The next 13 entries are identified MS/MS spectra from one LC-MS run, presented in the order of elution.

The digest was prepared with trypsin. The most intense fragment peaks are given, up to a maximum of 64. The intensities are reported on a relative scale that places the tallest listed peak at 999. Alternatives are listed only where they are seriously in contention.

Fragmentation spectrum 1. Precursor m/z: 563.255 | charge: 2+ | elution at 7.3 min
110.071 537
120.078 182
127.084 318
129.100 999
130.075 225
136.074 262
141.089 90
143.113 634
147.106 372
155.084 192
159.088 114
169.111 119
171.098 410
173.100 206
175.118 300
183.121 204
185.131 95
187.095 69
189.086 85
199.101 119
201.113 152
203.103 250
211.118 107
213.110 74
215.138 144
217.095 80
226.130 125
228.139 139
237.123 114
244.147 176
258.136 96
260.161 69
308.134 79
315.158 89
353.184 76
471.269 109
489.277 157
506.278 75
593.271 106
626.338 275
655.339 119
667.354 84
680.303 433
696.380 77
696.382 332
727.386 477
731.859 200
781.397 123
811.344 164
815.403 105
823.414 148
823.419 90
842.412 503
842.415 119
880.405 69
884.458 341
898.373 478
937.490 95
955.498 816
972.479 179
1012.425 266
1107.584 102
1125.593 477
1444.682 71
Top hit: INSMSMEASR (prob. 90%)
Modifications: none
Matched intensity: 13%
Neutral mass: 1124.495 Da
Annotation:
mz,ion
175.12,y1
593.27,y5
680.30,y6
811.34,y7
898.37,y8
1012.43,y9

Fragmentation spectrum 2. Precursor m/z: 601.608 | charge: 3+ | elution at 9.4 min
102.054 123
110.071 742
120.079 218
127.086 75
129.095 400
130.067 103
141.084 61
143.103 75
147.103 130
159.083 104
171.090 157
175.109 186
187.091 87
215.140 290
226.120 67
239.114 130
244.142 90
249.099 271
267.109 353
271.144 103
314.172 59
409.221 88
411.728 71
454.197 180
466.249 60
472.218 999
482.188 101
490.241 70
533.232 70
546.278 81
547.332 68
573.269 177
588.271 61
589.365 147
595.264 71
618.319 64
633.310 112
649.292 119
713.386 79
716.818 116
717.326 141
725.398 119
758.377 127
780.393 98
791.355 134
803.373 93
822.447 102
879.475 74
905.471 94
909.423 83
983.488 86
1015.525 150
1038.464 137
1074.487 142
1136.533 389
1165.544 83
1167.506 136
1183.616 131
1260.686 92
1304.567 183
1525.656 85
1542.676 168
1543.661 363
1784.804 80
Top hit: EIQGAHEEEFSHFSR (prob. 99%)
Modifications: none
Matched intensity: 30%
Neutral mass: 1801.802 Da
Annotation:
mz,ion
102.05,a1
110.07,imm(H)
120.08,imm(F)
215.14,a2
244.14,y2-H2O
409.22,y3
546.28,y4
633.31,y5
716.82,y12(2+)
909.42,y7
1038.46,y8
1167.51,y9
1304.57,y10
1542.68,y13-H2O
1543.66,y13-NH3

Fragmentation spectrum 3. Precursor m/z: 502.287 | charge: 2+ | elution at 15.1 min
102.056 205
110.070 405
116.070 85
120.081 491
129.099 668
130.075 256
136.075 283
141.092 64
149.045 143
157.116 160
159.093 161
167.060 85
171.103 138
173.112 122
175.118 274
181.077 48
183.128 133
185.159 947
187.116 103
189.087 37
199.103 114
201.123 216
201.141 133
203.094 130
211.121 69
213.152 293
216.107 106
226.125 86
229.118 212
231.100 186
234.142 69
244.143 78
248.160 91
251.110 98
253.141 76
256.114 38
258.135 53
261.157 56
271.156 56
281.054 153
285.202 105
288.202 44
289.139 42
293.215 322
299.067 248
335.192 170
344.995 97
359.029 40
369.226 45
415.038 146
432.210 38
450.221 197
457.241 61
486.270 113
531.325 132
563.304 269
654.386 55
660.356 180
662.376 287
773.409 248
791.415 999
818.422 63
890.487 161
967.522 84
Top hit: LVEVIDSTK (prob. 99%)
Modifications: none
Matched intensity: 24%
Neutral mass: 1002.559 Da
Annotation:
mz,ion
102.06,imm(E)
248.16,y2
335.19,y3
432.21,y4-H2O
450.22,y4
563.30,y5
662.38,y6
773.41,y7-H2O
791.42,y7
890.49,y8

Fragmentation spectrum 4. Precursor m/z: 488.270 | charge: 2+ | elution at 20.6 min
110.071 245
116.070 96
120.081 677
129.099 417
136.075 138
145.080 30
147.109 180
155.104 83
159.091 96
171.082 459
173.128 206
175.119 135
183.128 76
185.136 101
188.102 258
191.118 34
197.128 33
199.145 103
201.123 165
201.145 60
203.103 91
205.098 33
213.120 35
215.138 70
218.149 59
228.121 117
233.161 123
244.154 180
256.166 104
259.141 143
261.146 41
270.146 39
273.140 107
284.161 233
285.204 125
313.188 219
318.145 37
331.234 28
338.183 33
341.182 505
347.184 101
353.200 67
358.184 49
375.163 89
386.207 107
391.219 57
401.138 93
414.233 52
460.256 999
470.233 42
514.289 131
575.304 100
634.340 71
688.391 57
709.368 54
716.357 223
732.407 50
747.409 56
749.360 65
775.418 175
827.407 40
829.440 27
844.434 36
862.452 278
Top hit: LSSIEDIAK (prob. 90%)
Modifications: none
Matched intensity: 13%
Neutral mass: 974.525 Da
Annotation:
mz,ion
173.13,a2
201.12,b2
218.15,y2
270.15,b3-H2O
331.23,y3
575.30,y5
688.39,y6
775.42,y7
829.44,b8
844.43,y8-H2O
862.45,y8

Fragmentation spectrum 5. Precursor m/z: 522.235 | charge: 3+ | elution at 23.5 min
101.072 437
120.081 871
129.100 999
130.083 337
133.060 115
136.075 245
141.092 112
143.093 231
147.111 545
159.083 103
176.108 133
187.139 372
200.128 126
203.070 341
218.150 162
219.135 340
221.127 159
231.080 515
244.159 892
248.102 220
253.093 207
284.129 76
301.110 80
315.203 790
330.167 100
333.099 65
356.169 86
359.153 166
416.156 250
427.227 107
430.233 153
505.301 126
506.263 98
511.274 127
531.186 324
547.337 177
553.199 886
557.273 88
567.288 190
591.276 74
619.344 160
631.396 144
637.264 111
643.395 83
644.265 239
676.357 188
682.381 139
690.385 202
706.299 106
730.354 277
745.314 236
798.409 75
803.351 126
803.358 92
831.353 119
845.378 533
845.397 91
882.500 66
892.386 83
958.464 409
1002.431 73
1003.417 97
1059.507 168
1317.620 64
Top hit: DDQFTLDYHDPAK (prob. 99%)
Modifications: none
Matched intensity: 38%
Neutral mass: 1563.683 Da
Annotation:
mz,ion
101.07,imm(Q)
120.08,imm(F)
136.08,imm(Y)
147.11,y1
203.07,a2
218.15,y2
315.20,y3
330.17,internal TLD
416.16,internal DYH
430.23,y4
531.19,internal DYHD
567.29,y5
730.35,y6
845.38,y7
958.46,y8
1059.51,y9
1317.62,y11-NH3

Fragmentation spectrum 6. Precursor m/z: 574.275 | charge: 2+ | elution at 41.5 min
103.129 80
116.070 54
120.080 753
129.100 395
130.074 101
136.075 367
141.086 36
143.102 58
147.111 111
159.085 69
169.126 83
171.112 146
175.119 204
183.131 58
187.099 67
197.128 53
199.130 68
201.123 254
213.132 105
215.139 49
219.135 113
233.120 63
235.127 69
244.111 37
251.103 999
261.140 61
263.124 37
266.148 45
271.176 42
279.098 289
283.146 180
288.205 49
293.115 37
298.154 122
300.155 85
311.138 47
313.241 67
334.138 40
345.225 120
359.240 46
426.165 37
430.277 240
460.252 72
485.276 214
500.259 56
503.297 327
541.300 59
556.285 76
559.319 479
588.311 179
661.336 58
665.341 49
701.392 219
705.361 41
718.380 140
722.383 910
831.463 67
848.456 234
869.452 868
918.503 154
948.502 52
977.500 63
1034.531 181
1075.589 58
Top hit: DYFYEAALR (prob. 99%)
Modifications: none
Matched intensity: 53%
Neutral mass: 1146.535 Da
Annotation:
mz,ion
120.08,imm(F)
136.08,imm(Y)
175.12,y1
251.10,a2
271.18,y2-NH3
279.10,b2
283.15,internal YF-CO
288.21,y2
293.12,internal YE
311.14,internal YF
359.24,y3
426.17,b3
430.28,y4
559.32,y5
705.36,y6-NH3
722.38,y6
869.45,y7

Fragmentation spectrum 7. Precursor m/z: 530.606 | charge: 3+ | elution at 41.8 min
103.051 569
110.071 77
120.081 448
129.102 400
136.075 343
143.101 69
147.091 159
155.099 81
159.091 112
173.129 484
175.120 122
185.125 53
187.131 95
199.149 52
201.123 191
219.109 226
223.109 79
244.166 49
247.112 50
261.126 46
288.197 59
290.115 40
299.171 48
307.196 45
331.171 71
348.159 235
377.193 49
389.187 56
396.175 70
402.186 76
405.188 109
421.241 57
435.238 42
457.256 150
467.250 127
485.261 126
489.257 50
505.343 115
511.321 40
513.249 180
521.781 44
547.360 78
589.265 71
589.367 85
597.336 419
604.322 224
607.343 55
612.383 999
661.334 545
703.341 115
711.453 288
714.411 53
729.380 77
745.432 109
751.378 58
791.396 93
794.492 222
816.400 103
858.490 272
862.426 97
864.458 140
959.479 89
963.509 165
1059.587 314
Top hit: M[Oxidation]AAVEANLLPEM[Oxidation]LR (prob. 90%)
Modifications: oxidation on M1 and oxidation on M12
Matched intensity: 15%
Neutral mass: 1588.796 Da
Annotation:
mz,ion
175.12,y1
290.12,b3
299.17,y5-CH4SO(2+)
331.17,y5(2+)
389.19,b4
435.24,y3
589.27,b6
597.34,y5-CH4SO
661.33,y5
816.40,b8

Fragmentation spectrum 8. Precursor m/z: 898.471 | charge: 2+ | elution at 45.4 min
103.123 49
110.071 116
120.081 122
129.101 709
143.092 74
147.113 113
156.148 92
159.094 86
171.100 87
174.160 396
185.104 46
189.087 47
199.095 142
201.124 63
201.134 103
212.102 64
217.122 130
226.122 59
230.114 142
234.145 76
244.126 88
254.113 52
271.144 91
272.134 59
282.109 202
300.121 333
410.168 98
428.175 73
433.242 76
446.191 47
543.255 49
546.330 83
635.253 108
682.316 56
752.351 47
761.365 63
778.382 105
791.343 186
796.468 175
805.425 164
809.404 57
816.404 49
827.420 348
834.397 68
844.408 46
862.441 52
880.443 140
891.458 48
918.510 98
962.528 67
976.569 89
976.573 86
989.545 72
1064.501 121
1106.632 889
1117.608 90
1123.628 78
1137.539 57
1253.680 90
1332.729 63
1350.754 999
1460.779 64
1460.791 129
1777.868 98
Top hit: [Acetyl]-SSTQPFPNVHLLAQSK (prob. 99%)
Modifications: acetylation on the N-terminus
Matched intensity: 51%
Neutral mass: 1794.927 Da
Annotation:
mz,ion
110.07,imm(H)
120.08,imm(F)
129.10,y1-H2O
147.11,y1
189.09,a2
212.10,internal PN
217.12,y2-NH3
230.11,internal TQ
234.15,y2
300.12,b3-H2O
428.18,b4-H2O
433.24,y4
446.19,b4
546.33,y5
796.47,y7
816.40,b15-H2O(2+)
1106.63,y10
1137.54,b10
1332.73,y12-H2O
1350.75,y12
1460.79,y13-H2O

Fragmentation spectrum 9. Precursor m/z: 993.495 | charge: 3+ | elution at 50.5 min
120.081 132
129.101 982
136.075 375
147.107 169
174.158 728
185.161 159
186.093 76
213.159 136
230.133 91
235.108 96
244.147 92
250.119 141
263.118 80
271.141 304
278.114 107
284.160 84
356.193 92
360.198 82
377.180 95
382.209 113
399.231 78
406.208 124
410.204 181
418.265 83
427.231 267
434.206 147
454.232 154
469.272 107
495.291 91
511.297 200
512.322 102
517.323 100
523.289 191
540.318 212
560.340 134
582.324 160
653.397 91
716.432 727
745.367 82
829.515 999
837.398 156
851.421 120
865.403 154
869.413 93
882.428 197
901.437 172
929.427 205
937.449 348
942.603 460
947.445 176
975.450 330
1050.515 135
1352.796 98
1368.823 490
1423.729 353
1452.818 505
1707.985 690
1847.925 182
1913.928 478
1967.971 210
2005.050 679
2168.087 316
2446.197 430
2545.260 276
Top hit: GVNYVDYYPLQDKPYLITTSDDGTIK (prob. 90%)
Modifications: none
Matched intensity: 32%
Neutral mass: 2977.463 Da
Annotation:
mz,ion
129.10,a2
136.08,imm(Y)
271.14,b3
377.18,internal VNY
406.21,a4
418.27,y4
434.21,b4
454.23,internal PLQD
582.32,internal PLQDK
937.45,y9
1050.52,y10
1423.73,y13
2005.05,y18
2168.09,y19
2446.20,b21
2545.26,y22

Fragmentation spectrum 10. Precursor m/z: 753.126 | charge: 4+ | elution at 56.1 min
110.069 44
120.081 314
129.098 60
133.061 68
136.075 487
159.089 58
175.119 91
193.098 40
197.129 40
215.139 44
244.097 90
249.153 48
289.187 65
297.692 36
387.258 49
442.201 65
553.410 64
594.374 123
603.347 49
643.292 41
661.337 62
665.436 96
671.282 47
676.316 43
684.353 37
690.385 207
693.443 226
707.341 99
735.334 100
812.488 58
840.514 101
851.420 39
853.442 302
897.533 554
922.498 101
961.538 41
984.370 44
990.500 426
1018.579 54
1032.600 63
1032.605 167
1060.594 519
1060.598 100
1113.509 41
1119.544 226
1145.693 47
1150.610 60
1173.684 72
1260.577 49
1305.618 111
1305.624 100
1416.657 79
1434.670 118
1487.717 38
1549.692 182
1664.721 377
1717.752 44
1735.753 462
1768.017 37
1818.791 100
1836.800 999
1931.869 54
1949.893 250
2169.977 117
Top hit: LVRPQVFGYITADDEWEHYSSELVR (prob. 99%)
Modifications: none
Matched intensity: 76%
Neutral mass: 3008.475 Da
Annotation:
mz,ion
120.08,imm(F)
136.08,imm(Y)
159.09,imm(W)
175.12,y1
197.13,internal IT-H2O
215.14,internal IT
297.69,b5(2+)
594.37,b5
603.35,y5
690.39,y6
693.44,b6
840.51,b7
853.44,y7
897.53,b8
990.50,y8
1032.60,a9
1060.59,b9
1119.54,y9
1173.68,b10
1305.62,y10
1416.66,y11-H2O
1434.67,y11
1549.69,y12
1664.72,y13
1717.75,y14-H2O
1735.75,y14
1818.79,y15-H2O
1836.80,y15
1931.87,y16-H2O
1949.89,y16
2169.98,y18

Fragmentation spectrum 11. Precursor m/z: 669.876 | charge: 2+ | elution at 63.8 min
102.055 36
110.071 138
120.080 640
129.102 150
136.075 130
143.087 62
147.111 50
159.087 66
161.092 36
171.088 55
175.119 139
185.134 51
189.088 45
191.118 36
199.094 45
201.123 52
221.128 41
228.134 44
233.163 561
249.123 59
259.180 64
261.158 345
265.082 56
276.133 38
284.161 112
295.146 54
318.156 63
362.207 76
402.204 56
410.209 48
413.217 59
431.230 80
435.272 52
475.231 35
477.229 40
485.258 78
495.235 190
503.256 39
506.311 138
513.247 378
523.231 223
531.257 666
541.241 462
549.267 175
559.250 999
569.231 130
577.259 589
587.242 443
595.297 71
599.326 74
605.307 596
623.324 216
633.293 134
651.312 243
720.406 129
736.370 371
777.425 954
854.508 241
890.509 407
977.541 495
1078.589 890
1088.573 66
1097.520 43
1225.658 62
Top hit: LFTSLGDVAFLR (prob. 99%)
Modifications: none
Matched intensity: 38%
Neutral mass: 1337.737 Da
Annotation:
mz,ion
120.08,imm(F)
175.12,y1
233.16,a2
261.16,b2
362.21,b3
431.23,b4-H2O
435.27,y3
506.31,y4
720.41,y6
777.43,y7
890.51,y8
977.54,y9
1078.59,y10
1225.66,y11

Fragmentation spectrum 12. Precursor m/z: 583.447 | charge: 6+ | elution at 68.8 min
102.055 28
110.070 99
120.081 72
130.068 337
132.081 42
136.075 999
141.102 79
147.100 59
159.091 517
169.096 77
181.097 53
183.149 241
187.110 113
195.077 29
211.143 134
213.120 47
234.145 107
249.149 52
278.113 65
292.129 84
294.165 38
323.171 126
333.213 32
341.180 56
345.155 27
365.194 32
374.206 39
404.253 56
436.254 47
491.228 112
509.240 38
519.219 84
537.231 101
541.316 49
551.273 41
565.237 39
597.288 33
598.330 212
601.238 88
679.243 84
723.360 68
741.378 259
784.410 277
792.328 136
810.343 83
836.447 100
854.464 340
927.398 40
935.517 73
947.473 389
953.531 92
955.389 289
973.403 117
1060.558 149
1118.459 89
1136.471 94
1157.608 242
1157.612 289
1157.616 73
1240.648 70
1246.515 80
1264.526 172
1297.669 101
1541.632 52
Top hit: EEDWHLYYQYNPAATIWGTPLYWGHAVSK (prob. 99%)
Modifications: none
Matched intensity: 65%
Neutral mass: 3494.638 Da
Annotation:
mz,ion
102.06,a1
110.07,imm(H)
136.08,imm(Y)
141.10,internal PA-CO
159.09,imm(W)
169.10,internal PA
183.15,internal PL-CO
211.14,internal PL
234.15,y2
278.11,internal YN
292.13,internal YQ
333.21,y3
341.18,internal PAAT
345.16,internal WGT
365.19,internal GHAV
374.21,internal PLY
404.25,y4
598.33,y6
679.24,b5-H2O
784.41,y7
792.33,b6-H2O
810.34,b6
947.47,y8
955.39,b7-H2O
973.40,b7
1060.56,y9
1118.46,b8-H2O
1136.47,b8
1157.61,y10
1240.65,y11-H2O
1246.52,b9-H2O
1264.53,b9
1297.67,y12-H2O
1541.63,b11

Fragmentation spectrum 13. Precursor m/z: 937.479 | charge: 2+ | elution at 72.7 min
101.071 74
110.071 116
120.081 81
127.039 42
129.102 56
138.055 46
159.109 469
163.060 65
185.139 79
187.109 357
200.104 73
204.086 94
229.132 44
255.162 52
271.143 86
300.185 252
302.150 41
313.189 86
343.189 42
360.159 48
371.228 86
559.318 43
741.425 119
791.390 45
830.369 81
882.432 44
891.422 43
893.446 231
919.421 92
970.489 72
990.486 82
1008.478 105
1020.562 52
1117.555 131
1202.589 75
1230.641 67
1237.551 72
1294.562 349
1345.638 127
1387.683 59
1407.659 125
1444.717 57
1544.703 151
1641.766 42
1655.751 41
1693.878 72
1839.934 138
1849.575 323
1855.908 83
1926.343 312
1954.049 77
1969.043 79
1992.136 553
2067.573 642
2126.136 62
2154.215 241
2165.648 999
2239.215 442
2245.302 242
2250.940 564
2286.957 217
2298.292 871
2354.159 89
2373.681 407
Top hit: MLDLGNLFNDPELVQR (prob. 90%)
Modifications: none
Matched intensity: 5%
Neutral mass: 1872.943 Da
Annotation:
mz,ion
101.07,imm(Q)
120.08,imm(F)
360.16,b3
741.43,y6
970.49,y8
1117.56,y9
1230.64,y10